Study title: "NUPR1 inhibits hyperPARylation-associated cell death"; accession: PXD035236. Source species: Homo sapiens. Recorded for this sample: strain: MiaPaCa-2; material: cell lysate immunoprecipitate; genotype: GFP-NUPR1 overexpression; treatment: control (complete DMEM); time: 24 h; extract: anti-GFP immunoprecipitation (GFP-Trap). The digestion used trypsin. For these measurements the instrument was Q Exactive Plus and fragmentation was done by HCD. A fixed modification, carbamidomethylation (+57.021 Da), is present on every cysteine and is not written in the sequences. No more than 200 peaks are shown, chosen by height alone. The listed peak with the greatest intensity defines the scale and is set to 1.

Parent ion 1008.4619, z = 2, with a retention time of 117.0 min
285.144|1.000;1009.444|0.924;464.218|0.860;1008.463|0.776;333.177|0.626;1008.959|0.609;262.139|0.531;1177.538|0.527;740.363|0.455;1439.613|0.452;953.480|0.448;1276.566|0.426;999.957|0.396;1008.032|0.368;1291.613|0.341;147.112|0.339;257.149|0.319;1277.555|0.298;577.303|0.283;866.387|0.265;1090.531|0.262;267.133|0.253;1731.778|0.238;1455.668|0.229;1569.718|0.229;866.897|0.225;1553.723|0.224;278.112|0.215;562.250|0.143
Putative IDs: {"(+42.01)-LEYNYNSHNVYIMADK": 0.80}
Precursor neutral mass: 2014.909 Da
Fragment matches:
- y1, 147.112
- a2, 257.149
- y2, 262.139
- b2-H2O, 267.133
- internal YN, 278.112
- b2, 285.144
- y3, 333.177
- y4, 464.218
- b4, 562.250
- y5, 577.303
- y6, 740.363
- y14^2+, 866.387
- y14^2+ iso1, 866.897
- y8, 953.480
- precursor-NH3^2+, 999.957
- precursor^2+, 1008.463
- precursor^2+ iso1, 1008.959
- y9, 1090.531
- b10, 1276.566
- y11, 1291.613
- b11, 1439.613
- y14, 1731.778